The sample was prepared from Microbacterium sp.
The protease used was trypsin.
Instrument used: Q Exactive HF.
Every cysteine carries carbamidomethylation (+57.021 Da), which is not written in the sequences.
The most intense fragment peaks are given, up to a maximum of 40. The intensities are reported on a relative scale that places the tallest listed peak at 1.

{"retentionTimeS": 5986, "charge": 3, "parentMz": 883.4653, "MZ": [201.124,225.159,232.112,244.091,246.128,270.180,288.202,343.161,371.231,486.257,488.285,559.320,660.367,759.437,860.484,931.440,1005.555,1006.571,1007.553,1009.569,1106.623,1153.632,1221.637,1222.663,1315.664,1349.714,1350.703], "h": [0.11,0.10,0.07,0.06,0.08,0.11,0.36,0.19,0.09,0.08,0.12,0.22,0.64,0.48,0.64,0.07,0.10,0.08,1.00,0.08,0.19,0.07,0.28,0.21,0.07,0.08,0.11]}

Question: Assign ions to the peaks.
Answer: y2+ 288.202 | y4+ 488.285 | y5+ 559.320 | y6+ 660.367 | y7+ 759.437 | y8+ 860.484 | y9+ 1007.553 | y10+ 1106.623 | y11+ 1221.637 | y12+ 1349.714 | b3+ 270.180 | b4+ 371.231 | b5+ 486.257 | internal VT 201.124 | internal QD 244.091 | internal VQD 343.161

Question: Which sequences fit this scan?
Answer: IGVTDSEGAKLEVQDVFTVTAAELR
Confidence in the match: very strong, 99%